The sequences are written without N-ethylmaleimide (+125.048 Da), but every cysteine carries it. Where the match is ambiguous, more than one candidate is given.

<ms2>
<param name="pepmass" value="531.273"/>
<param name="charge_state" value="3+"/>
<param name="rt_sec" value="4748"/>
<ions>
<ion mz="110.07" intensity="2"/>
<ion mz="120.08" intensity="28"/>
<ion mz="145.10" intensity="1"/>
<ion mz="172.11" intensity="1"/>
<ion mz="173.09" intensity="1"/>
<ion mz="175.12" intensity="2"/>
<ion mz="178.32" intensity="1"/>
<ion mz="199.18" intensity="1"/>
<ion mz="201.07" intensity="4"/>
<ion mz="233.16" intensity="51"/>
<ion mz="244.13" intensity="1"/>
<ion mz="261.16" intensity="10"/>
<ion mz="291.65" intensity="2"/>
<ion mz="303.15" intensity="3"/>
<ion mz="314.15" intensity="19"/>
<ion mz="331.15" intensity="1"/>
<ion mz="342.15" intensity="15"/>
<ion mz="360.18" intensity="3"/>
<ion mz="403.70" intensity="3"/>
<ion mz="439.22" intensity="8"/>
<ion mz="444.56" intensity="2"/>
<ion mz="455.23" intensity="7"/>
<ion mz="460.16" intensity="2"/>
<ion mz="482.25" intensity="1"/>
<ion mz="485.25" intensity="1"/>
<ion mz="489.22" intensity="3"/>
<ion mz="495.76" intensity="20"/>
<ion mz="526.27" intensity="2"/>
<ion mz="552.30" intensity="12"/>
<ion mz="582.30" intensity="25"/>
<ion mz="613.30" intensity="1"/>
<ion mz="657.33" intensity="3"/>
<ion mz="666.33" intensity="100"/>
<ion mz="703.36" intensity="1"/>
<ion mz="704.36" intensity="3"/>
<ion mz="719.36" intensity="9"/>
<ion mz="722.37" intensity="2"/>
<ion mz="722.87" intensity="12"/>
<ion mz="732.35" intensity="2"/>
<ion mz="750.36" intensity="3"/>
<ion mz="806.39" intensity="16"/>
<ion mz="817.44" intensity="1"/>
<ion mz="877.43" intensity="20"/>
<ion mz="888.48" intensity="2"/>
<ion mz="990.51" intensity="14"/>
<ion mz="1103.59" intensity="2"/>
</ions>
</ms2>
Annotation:
110.07,immonium H
120.08,immonium F
175.12,y1
233.16,a2
261.16,b2
291.65,y4^2
314.15,IC-CO internal
342.15,IC internal
360.18,y5^2
403.70,y6^2
439.22,y7^2
444.56,y10^3
455.23,ICL internal
482.25,y11^3
485.25,y3
489.22,b3
495.76,y8^2
526.27,CLLA internal
552.30,y9^2
582.30,y4
657.33,y10-H2O^2
666.33,y10^2
719.36,y5
722.87,y11^2
806.39,y6
877.43,y7
990.51,y8
1103.59,y9
Best match: FICLLASHPYFR [99%]
Mods: only the fixed ones
Theoretical neutral mass: 1590.8017 Da
Precursor neutral mass: 1590.797 Da

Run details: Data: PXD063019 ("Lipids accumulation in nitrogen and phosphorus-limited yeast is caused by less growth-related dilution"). Species in the dataset: Yarrowia lipolytica and Rhodotorula toruloides. Experimental condition: strain: IFO0880; material: cells; method: label-free data-dependent acquisition, Orbitrap Fusion Lumos. Enzyme used for proteolysis: trypsin. Precursors were fragmented using HCD.